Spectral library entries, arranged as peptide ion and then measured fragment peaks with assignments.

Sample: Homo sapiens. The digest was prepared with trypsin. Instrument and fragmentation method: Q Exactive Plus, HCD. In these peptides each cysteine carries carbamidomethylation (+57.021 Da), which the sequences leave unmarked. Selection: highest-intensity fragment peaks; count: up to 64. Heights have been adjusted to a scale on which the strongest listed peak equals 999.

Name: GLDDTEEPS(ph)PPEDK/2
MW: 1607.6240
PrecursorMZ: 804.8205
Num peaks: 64
102.06 58 immonium E
129.10 170 y1-H2O
130.05 32
130.09 54 y1-NH3
143.12 998 a2
147.11 83 y1
167.08 153
171.11 456 b2
185.06 29
195.08 203
199.07 92 int(DT-H2O)
199.14 34
203.07 31 int(DD-CO)
213.09 27 int(TE-H2O)
217.08 83 int(DT)
227.14 34
229.12 29 int(LD)
231.06 118 int(DD)
231.10 108 int(TE)
241.08 35 int(EE-H2O)
254.15 28
259.09 37 int(EE)
262.14 155 y2
264.13 53
286.14 183 b3
296.09 49
314.10 166 int(DDT-H2O)
324.16 55 int(PPE)
328.11 30
332.11 126 int(DDT)
342.13 82 int(PED)
344.14 51 int(LDD)
360.14 76 int(TEE)
371.12 60
373.17 37 y3-H2O
393.18 35
401.17 37 b4
439.18 141 int(PPED)
443.14 68
457.20 141
488.24 150 y4
500.16 28
502.22 73 b5
508.20 27
536.20 121
567.28 218 y5-H2O
585.29 999 y5
605.25 59
613.25 68 b6-H2O
654.31 113 y6-H3PO4
664.29 91
682.30 696
733.35 74
742.29 35 b7-H2O
751.36 720 y7-H3PO4
849.34 155 y7
862.40 106
880.40 78 y8-H3PO4
960.36 26
991.43 62
1009.45 110 y9-H3PO4
1110.49 71 y10-H3PO4
1225.51 36 y11-H3PO4
1340.55 28 y12-H3PO4
Confidence: 0.99

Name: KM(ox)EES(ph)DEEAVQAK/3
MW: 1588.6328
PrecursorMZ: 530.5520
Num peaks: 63
101.07 250 immonium Q
102.06 999 immonium E
104.05 211 immonium M
106.62 56
117.74 49
129.10 692 y1-H2O
130.05 271
130.09 128 y1-NH3
134.12 51
134.18 58
136.08 205
143.12 109
147.11 344 y1
165.94 52
171.11 91
175.12 212
182.09 86
192.12 57
195.11 105
200.14 90 y2-H2O
201.09 73
212.14 250 b2-CH4SO
218.15 580 y2
228.13 119
236.54 62
241.08 283
276.14 114 b2
299.17 297 int(AVQ)
306.12 69
315.14 64
323.65 201
327.63 75
328.20 311 y3-H2O
329.18 528 y3-NH3
336.02 67
336.64 104
343.66 61
346.21 366 y3
379.12 54
392.15 68
404.26 55
405.18 56 b3
414.75 919
415.15 71
425.13 76
432.76 425
445.28 750 y4
477.26 75
494.72 85
505.75 86
506.01 67
516.31 722 y5
519.64 52
528.51 63
600.39 68
617.31 82
627.35 106 y6-H2O
645.36 334 y6
698.52 63
718.27 457 b6-H3PO4
847.31 112 b7-H3PO4
1047.58 65
1524.45 65
Confidence: 0.99

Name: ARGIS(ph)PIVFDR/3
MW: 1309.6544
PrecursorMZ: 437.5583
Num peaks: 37
102.06 38
110.07 30
116.07 11
120.08 94 immonium F
129.10 27
136.06 114
158.09 31 y1-NH3
167.08 11
175.12 307 y1
183.15 44
185.63 10
219.15 30
220.14 73
253.09 16
259.66 34
263.10 15 int(FD)
268.67 999
273.12 64 y2-NH3
282.67 303 b6-H3PO4++
285.17 11 b3
290.15 61 y2
310.18 84
322.11 12
325.21 241
370.26 30 a4
374.20 13
398.25 33 b4
420.19 38 y3-NH3
439.28 11
467.27 142 b5-H3PO4
519.26 14 y4-NH3
534.27 30
536.28 417 y4
564.32 41 b6-H3PO4
649.42 87
650.41 13
677.41 103 b7-H3PO4
Confidence: 0.99

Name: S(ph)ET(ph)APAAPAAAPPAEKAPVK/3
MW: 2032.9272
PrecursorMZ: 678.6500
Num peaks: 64
129.10 244 y1-H2O
130.09 156 y1-NH3
141.10 73 int(AP-CO)
147.11 248 y1
169.10 399 int(AP)
213.09 239
240.13 644 int(APA)
241.08 331
244.16 120
258.14 50 int(EK)
283.18 119
298.10 56
311.17 237 int(APAA)
324.12 542
342.13 426
343.23 302 y3
367.16 62
369.14 63
381.73 54
395.16 541
408.22 57 int(PAAPA)
413.17 413
414.27 64 y4
420.25 242 y8++
429.67 52
451.12 52 b4-H3PO4
459.77 51 y9-H2O++
468.78 681 y9++
479.26 141 int(PAAPAA)
486.71 59
493.13 56
510.22 136
523.29 178 int(PPAEK)
542.36 52 y5
550.30 173
576.31 117
581.26 289
594.32 199 int(PPAEKA)
623.86 157 y13++
640.31 61
645.99 265 parent-H3PO4+++
652.30 216
659.37 56 y14++
689.34 56
690.25 116 b7-H3PO4
743.42 163 y16++
762.40 525
788.22 59 b7
790.45 71
797.91 130
798.42 103
839.50 379 y8
840.50 142
848.44 114
895.92 57
929.37 119 b10-H3PO4
936.55 999 y9
972.43 287
1000.41 367 b11-H3PO4
1001.40 126
1007.57 68 y10
1078.62 66 y11
1246.71 694 y13
1485.83 118 y16
Confidence: 0.99